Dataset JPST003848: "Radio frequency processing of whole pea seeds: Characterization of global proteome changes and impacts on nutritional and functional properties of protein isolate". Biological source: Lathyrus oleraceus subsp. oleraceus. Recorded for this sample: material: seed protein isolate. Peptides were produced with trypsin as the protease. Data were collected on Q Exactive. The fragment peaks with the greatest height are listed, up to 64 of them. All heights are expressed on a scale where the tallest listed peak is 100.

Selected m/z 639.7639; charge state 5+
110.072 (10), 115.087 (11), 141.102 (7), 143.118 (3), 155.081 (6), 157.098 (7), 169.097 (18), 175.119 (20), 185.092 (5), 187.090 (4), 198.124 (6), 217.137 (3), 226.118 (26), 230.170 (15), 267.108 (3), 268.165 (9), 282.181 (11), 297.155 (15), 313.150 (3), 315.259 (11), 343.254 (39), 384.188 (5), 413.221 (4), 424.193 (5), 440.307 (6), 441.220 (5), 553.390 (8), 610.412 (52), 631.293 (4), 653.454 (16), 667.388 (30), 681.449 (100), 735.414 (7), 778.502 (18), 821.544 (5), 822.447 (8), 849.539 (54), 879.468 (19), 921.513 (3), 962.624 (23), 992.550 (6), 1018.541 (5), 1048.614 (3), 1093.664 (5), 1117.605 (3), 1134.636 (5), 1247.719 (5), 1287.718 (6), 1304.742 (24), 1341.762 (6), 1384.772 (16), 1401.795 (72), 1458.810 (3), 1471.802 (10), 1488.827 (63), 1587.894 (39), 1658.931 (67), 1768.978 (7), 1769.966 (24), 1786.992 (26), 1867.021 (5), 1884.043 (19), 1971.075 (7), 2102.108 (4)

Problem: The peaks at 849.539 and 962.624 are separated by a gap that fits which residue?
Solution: Gap of 113.085 observed, consistent with residue mass 113.084 for leucine or isoleucine (L/I).

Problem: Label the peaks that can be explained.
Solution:
175.119,y1
441.220,y3
667.388,y5
879.468,y7
1134.636,y9
1247.719,y10
1304.742,y11
1401.795,y12
1488.827,y13
1587.894,y14
1658.931,y15
1786.992,y16
1884.043,y17
1971.075,y18
2102.108,y19
343.254,b1
440.307,b2
553.390,b3
610.412,b4
681.449,b5
778.502,b6
849.539,b7
962.624,b8
1093.664,b9
424.193,y3-NH3
1018.541,y8-NH3
1117.605,y9-NH3
1287.718,y11-NH3
1384.772,y12-NH3
1471.802,y13-NH3
1768.978,y16-H2O
1769.966,y16-NH3
1867.021,y17-NH3
315.259,a1
653.454,a5
821.544,a7
141.102,int. AP-CO
155.081,int. PG
157.098,int. SP-CO
169.097,int. AP
185.092,int. SP
198.124,int. PQ-CO
226.118,int. PQ
267.108,int. HE
268.165,int. PLG
282.181,int. PAL
297.155,int. PQA
313.150,int. SPQ
384.188,int. SPQA
413.221,int. PALM
631.293,int. PALMMS
110.072,imm. H
230.170,whole tag

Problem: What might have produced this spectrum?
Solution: [+229.1629]-LPLGAPALMMSPQAVSPGLVRPDLLHER (near certain, 99%)

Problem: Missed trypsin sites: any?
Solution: The peptide contains none.

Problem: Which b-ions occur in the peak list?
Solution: b1, b2, b3, b4, b5, b6, b7, b8 and b9.